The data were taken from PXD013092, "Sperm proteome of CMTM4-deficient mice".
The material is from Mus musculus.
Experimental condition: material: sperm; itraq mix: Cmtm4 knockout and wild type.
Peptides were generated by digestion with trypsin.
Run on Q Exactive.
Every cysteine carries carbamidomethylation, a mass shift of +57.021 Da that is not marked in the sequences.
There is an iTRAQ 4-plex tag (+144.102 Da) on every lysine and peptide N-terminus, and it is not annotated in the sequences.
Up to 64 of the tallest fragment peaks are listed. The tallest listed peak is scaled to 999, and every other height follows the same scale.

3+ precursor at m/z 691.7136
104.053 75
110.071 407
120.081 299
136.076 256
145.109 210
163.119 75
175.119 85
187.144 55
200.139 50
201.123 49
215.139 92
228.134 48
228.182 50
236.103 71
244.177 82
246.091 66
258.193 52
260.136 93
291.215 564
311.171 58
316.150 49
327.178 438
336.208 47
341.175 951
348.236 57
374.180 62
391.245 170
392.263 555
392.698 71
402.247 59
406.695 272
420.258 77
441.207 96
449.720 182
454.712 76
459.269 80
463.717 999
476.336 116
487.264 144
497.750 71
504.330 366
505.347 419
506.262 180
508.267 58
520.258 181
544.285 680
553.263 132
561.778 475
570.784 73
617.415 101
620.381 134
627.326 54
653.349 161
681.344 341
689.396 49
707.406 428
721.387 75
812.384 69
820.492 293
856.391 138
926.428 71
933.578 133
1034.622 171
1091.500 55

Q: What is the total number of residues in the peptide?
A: 17 residues long.

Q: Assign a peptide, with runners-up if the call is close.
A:
1. N[Deamidated]GGLGHMNITLLSDITK (near certain)

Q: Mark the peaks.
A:
| m/z | ion |
|---|---|
| 104.053 | immonium M |
| 110.071 | immonium H |
| 145.109 | intact tag |
| 187.144 | internal IT-CO |
| 200.139 | internal NI-CO |
| 201.123 | internal LS |
| 215.139 | internal IT |
| 228.134 | internal NI |
| 246.091 | internal MN |
| 260.136 | b(1) |
| 291.215 | y(1) |
| 316.150 | internal LSD |
| 341.175 | b(6) 2+ |
| 374.180 | b(3) |
| 392.263 | y(2) |
| 406.695 | b(7) 2+ |
| 454.712 | b(8)-H2O 2+ |
| 459.269 | a(4) |
| 463.717 | b(8) 2+ |
| 487.264 | b(4) |
| 505.347 | y(3) |
| 520.258 | b(9) 2+ |
| 544.285 | b(5) |
| 561.778 | b(10)-H2O 2+ |
| 570.784 | b(10) 2+ |
| 627.326 | b(11) 2+ |
| 653.349 | a(6) |
| 681.344 | b(6) |
| 689.396 | y(5)-H2O |
| 707.406 | y(5) |
| 812.384 | b(7) |
| 820.492 | y(6) |
| 926.428 | b(8) |
| 933.578 | y(7) |
| 1034.622 | y(8) |

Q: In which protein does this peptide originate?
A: Thioredoxin-dependent peroxide reductase, mitochondrial (Prdx3, P20108), residues 151 to 167; number of other genes with the same peptide: 1.